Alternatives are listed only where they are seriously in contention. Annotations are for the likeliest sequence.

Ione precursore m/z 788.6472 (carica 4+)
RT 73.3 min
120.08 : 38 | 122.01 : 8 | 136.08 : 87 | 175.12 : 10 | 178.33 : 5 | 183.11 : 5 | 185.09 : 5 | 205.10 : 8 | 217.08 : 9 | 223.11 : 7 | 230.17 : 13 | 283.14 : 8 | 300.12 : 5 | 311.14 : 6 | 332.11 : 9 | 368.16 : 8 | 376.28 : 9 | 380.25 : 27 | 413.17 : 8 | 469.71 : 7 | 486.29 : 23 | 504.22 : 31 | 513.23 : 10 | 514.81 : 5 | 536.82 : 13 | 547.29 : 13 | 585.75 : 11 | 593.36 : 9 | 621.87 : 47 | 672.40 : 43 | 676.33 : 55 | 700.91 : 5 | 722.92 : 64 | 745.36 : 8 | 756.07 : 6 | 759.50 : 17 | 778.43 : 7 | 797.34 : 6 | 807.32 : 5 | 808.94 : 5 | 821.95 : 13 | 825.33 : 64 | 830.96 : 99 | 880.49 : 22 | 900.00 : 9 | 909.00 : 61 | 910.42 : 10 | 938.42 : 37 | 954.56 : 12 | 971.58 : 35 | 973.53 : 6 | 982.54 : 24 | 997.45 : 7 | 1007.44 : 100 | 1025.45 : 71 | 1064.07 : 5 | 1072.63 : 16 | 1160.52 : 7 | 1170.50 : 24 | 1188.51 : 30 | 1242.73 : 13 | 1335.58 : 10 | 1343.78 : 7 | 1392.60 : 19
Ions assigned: 120.08 [Imm-F]; 136.08 [Imm-Y]; 175.12 [y(1)]; 205.10 [int(FG)]; 217.08 [int(SE)]; 230.17 [whole tag]; 283.14 [int(YF-CO)]; 311.14 [int(YF)]; 368.16 [int(YFG)]; 380.25 [y(4)²⁺]; 486.29 [y(6)²⁺]; 536.82 [y(7)²⁺]; 547.29 [b(3)]; 593.36 [y(8)²⁺]; 621.87 [y(9)²⁺]; 672.40 [y(10)²⁺]; 676.33 [b(4)]; 722.92 [y(11)²⁺]; 759.50 [y(4)]; 778.43 [y(12)-H2O²⁺]; 797.34 [a(5)]; 807.32 [b(5)-H2O]; 821.95 [y(13)-H2O²⁺]; 825.33 [b(5)]; 830.96 [y(13)²⁺]; 880.49 [y(14)²⁺]; 900.00 [y(15)-H2O²⁺]; 909.00 [y(15)²⁺]; 910.42 [a(6)]; 938.42 [b(6)]; 954.56 [y(6)-NH3]; 971.58 [y(6)]; 973.53 [y(16)-H2O²⁺]; 982.54 [y(16)²⁺]; 997.45 [a(7)]; 1007.44 [b(7)-H2O]; 1025.45 [b(7)]; 1064.07 [y(17)²⁺]; 1072.63 [y(7)]; 1160.52 [a(8)]; 1170.50 [b(8)-H2O]; 1188.51 [b(8)]; 1242.73 [y(9)]; 1335.58 [b(9)]; 1343.78 [y(10)]; 1392.60 [b(10)]
Best match: (tmt)-STEEC(mmts)LSYFGVSETTGLTPDQVK(tmt)R
Certainty: 99%
Alternatives: none close
PTMs: a TMT 6/10/11-plex tag on the N-terminus, methylthio (MMTS) blocking on C5 and a TMT 6/10/11-plex tag on K23; Calculated monoisotopic mass: 3150.5619 Da; Error: -0.7 ppm; Matched intensity: 89%; Source protein: Sarcoplasmic/endoplasmic reticulum calcium ATPase 1 (Atp2a1, Q8R429); Observed mass: 3150.560 Da

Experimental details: This one is from Mus musculus. Sample conditions: strain: C57BL/6J; material: quadriceps muscle; extract: TiO2 phosphopeptide enrichment (acetyl-lysine flow-through); sex: female; mixed groups: young, aged, aged + Corylin, pooled reference. The digest was prepared with trypsin. The instrument in this experiment was Orbitrap Fusion Lumos.